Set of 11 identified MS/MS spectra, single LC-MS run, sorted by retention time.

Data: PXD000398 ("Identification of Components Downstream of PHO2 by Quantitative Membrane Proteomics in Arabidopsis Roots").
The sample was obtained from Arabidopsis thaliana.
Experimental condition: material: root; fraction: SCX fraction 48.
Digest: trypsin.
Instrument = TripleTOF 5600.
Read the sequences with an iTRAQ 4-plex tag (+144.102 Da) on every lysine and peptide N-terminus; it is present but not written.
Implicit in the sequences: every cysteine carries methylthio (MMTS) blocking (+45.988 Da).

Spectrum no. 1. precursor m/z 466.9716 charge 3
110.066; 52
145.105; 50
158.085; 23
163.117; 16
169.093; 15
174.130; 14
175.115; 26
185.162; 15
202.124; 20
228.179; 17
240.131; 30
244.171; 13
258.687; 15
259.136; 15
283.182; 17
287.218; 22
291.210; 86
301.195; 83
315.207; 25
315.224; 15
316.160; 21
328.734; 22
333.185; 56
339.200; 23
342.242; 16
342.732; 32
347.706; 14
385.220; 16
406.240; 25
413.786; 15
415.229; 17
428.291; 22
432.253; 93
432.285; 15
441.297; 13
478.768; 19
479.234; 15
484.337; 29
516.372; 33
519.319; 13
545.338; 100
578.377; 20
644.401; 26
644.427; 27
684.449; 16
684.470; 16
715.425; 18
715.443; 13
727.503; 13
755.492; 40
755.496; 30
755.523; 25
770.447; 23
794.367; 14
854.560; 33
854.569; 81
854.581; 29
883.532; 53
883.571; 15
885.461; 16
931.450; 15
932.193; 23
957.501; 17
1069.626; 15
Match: VKPAAVIVGTR - 99%
Cleavages seen: 8 of 10
Peak annotations:
y1+: 175.115
int PAA: 240.131
b2++: 258.687
y2-NH3+: 259.136
y3-NH3+: 316.160
y3+: 333.185
int PAAV: 339.200
b4++: 342.732
y4-NH3+: 415.229
y4+: 432.253
b7++: 484.337
b2+: 516.372
y5+: 545.338
y10++: 578.377
y6+: 644.401
b4+: 684.470
y7+: 715.443
a5+: 727.503
b5+: 755.496
b6+: 854.569
y9+: 883.532

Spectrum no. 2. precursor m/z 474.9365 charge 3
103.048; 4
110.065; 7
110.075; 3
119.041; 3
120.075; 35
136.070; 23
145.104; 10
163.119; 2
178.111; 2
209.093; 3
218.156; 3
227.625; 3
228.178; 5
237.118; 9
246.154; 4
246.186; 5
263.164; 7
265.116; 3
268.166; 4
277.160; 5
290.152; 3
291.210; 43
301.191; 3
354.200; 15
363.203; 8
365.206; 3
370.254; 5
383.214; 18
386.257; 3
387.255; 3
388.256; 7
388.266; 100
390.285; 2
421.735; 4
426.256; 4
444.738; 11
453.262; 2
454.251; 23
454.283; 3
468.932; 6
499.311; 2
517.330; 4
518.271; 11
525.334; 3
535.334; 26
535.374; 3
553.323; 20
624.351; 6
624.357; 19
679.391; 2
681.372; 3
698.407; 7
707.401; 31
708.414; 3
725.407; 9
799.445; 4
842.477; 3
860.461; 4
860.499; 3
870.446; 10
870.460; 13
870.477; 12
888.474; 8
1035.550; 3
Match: THAVATYFPK - 99%
Cleavages seen: 9 of 9
Peak annotations:
b1+: 246.154
int TY: 265.116
y3++: 268.166
b4++: 277.160
y1+: 291.210
b6-H2O++: 354.200
b6++: 363.203
b2-H2O+: 365.206
y2-H2O+: 370.254
b2+: 383.214
y2+: 388.266
a3+: 426.256
b7++: 444.738
b3+: 454.251
p-H2O+++: 468.932
b8++: 518.271
y3+: 535.334
b4+: 553.323
b5+: 624.357
y4-NH3+: 681.372
y4+: 698.407
b6-H2O+: 707.401
b6+: 725.407
y5+: 799.445
b7-H2O+: 870.460
y6+: 870.477
b7+: 888.474
b8+: 1035.550

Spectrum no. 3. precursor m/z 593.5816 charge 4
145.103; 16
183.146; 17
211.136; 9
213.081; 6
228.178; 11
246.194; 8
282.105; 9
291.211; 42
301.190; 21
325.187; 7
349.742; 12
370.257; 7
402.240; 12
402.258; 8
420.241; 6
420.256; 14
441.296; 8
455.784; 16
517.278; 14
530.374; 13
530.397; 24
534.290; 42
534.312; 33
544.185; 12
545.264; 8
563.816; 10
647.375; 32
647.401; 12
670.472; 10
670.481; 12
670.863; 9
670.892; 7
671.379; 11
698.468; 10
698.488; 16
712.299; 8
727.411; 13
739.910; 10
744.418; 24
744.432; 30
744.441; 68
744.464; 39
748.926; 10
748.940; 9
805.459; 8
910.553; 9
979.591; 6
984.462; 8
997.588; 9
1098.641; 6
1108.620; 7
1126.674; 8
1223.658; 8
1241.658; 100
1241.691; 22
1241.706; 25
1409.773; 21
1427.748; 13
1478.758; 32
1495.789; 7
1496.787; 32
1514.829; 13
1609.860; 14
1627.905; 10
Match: IKPAPDSEDVSSLPLNEK - 99%
Cleavages seen: 13 of 17
Peak annotations:
y1+: 291.211
int PLN: 325.187
b4++: 349.742
int KP: 370.257
y2-H2O+: 402.240
y2+: 420.256
b6++: 455.784
y3-NH3+: 517.278
b2+: 530.397
y3+: 534.290
int PDSED: 544.185
b8++: 563.816
y4+: 647.375
a4+: 670.481
b10++: 670.863
b4+: 698.488
y5-NH3+: 727.411
y5+: 744.441
b6+: 910.553
b7-H2O+: 979.591
b7+: 997.588
b8-H2O+: 1108.620
b9-H2O+: 1223.658
b9+: 1241.658
b11-H2O+: 1409.773
b11+: 1427.748
b12-H2O+: 1496.787
b13-H2O+: 1609.860
b13+: 1627.905

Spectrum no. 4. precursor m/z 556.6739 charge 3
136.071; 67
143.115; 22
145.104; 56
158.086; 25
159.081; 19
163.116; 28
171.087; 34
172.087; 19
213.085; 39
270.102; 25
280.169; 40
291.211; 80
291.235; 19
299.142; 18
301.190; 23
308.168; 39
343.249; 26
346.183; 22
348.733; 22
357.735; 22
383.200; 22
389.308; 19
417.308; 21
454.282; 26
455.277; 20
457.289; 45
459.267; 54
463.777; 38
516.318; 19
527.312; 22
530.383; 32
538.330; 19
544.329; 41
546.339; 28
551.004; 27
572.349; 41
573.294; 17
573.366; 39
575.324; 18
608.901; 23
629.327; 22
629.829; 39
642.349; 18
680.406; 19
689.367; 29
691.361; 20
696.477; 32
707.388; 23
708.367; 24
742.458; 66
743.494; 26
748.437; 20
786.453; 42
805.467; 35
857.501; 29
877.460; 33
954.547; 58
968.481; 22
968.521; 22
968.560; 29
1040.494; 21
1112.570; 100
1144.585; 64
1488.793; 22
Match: KLPSPDGILINGR - 99%
Cleavages seen: 8 of 12
Peak annotations:
y3+: 346.183
b4-H2O++: 348.733
b4++: 357.735
a1+: 389.308
b1+: 417.308
b6-NH3++: 455.277
y4+: 459.267
b6++: 463.777
b2+: 530.383
p-NH3+++: 551.004
y5+: 572.349
b4-H2O+: 696.477
y7+: 742.458
y8+: 857.501
y9+: 954.547

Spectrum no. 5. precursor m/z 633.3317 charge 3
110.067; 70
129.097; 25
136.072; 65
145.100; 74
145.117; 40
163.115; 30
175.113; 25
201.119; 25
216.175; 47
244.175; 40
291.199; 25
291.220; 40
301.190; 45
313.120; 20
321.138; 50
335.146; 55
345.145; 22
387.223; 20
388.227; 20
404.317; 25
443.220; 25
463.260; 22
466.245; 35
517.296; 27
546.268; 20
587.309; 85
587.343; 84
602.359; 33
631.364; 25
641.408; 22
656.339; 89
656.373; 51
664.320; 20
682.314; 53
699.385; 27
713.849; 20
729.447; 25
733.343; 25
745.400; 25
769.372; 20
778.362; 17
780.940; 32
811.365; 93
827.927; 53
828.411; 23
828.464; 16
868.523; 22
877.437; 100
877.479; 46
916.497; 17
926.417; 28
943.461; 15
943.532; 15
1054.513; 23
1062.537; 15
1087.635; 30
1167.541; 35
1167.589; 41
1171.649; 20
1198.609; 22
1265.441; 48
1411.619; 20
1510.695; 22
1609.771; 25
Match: VVEDLKDESEQYR - 99%
Cleavages seen: 7 of 12
Peak annotations:
b1+: 244.175
y3+: 466.245
b4+: 587.309
y9++: 656.339
y5+: 682.314
y10++: 713.849
y11-H2O++: 769.372
y11++: 778.362
y6+: 811.365
b7+: 1087.635

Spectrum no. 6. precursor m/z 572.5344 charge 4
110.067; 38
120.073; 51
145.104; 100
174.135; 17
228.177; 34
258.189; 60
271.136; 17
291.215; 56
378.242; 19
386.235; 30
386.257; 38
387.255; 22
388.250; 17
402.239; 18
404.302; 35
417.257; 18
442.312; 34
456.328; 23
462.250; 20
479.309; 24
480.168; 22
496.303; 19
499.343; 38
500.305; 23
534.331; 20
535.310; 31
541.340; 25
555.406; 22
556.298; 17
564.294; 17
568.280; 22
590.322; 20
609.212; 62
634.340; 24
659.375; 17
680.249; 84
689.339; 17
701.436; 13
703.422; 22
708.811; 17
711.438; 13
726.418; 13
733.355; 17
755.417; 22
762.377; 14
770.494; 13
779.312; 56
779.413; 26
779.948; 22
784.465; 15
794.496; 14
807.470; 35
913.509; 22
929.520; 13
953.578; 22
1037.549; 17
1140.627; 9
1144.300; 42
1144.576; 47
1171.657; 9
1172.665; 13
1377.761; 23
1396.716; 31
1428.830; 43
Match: LLAITNTCDDDDDKEK - 90%
Cleavages seen: 7 of 15
Peak annotations:
b1+: 258.189
y1+: 291.215
y2-H2O+: 402.239
b3+: 442.312
b4+: 555.406
p-NH3++++: 568.280
b6+: 770.494
y4+: 807.470
y6+: 1037.549

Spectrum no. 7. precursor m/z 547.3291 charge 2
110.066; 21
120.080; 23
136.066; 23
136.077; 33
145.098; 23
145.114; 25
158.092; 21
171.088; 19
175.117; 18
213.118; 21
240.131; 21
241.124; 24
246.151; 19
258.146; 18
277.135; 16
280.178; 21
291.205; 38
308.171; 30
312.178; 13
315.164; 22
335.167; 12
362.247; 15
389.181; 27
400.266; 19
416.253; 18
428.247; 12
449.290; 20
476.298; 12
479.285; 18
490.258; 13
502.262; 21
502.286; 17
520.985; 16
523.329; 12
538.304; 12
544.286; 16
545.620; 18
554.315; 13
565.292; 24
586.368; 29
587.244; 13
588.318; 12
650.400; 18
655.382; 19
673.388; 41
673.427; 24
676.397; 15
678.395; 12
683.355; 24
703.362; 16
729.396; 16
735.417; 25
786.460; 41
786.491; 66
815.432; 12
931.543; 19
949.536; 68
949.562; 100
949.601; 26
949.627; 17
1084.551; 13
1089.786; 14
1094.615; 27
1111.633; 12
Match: YLSGLGIAR - 99%
Cleavages seen: 6 of 8
Peak annotations:
imm. Y: 136.077
y1-NH3+: 158.092
y1+: 175.117
int LSG: 258.146
a1+: 280.178
b1+: 308.171
int SGLG: 315.164
y6+: 586.368
a5+: 650.400
y7-H2O+: 655.382
y7+: 673.388
b5+: 678.395
b6+: 735.417
y8+: 786.491

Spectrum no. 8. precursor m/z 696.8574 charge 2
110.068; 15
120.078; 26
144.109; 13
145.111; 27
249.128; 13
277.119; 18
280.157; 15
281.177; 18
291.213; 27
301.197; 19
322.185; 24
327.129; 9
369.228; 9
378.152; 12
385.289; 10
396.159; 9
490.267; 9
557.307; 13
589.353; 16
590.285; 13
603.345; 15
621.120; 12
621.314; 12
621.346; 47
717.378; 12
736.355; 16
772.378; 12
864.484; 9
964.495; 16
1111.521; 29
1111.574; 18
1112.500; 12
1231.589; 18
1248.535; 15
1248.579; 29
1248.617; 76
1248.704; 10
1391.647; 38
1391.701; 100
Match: HFEVDLGEFR - 90%
Cleavages seen: 4 of 9 | Organism: Arabidopsis thaliana
Peak annotations:
imm. H: 110.068
imm. F: 120.078
y2+: 322.185
y5+: 621.346
y6+: 736.355
b5+: 772.378
y9+: 1111.521

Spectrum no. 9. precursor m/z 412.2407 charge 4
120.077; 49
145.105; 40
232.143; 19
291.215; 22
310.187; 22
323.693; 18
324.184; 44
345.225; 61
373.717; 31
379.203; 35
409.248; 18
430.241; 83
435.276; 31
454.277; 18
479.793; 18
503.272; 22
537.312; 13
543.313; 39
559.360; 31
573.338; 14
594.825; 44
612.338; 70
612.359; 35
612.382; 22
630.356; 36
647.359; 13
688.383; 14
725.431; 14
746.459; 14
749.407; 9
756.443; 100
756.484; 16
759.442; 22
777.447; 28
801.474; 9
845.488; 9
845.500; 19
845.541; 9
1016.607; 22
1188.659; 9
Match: DKDVVLDDLIGR - 99%
Cleavages seen: 8 of 11
Peak annotations:
y2+: 232.143
b3++: 324.184
y3+: 345.225
b4++: 373.717
b6++: 479.793
b7++: 537.312
y5+: 573.338
b8++: 594.825
b3+: 647.359
b5+: 845.500
b8+: 1188.659

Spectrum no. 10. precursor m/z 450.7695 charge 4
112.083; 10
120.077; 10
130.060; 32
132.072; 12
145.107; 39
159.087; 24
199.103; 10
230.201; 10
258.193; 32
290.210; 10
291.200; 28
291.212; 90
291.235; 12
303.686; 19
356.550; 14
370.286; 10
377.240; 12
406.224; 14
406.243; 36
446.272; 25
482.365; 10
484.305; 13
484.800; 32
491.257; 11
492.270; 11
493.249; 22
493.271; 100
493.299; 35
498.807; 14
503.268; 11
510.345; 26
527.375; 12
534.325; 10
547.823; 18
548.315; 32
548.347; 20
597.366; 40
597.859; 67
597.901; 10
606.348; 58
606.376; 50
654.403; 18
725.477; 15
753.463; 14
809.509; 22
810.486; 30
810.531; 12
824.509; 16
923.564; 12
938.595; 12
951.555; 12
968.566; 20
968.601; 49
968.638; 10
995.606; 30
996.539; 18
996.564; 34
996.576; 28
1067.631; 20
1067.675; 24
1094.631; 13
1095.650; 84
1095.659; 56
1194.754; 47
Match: ILRPEGWVVLSDK - 99%
Cleavages seen: 10 of 12
Peak annotations:
a1+: 230.201
b1+: 258.193
y1+: 291.212
y4++: 303.686
b5++: 377.240
y2+: 406.243
p-H2O++++: 446.272
y3+: 493.271
b3-NH3+: 510.345
b3+: 527.375
b8++: 548.315
b9++: 597.859
y4+: 606.348
b10++: 654.403
a5+: 725.477
b5+: 753.463
b6+: 810.486
b7+: 996.576
b8+: 1095.650

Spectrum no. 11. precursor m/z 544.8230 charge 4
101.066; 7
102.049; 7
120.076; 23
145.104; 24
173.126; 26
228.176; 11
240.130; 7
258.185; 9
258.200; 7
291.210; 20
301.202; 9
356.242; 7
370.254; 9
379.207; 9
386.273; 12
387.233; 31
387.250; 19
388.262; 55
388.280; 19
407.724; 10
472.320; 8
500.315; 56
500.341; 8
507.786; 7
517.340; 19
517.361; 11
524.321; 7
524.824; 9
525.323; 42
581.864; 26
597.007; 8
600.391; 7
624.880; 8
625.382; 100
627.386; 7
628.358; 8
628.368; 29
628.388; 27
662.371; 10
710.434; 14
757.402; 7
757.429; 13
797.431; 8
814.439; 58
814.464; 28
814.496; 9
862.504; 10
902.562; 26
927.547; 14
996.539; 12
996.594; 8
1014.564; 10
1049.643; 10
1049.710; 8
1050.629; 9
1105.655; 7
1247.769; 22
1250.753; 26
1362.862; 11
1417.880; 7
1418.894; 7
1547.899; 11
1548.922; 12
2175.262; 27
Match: LELQEGISIFNQKPK - 99%
Cleavages seen: 11 of 14
Peak annotations:
y1+: 291.210
b2+: 387.233
y2+: 388.262
a3+: 472.320
b3+: 500.315
y6++: 525.323
y7++: 581.864
y8++: 625.382
b4+: 628.388
int FNQK: 662.371
y10++: 710.434
b5+: 757.429
b6-NH3+: 797.431
b6+: 814.439
y5+: 902.562
b8-H2O+: 996.539
b8+: 1014.564
y6+: 1049.643
y11+: 1548.922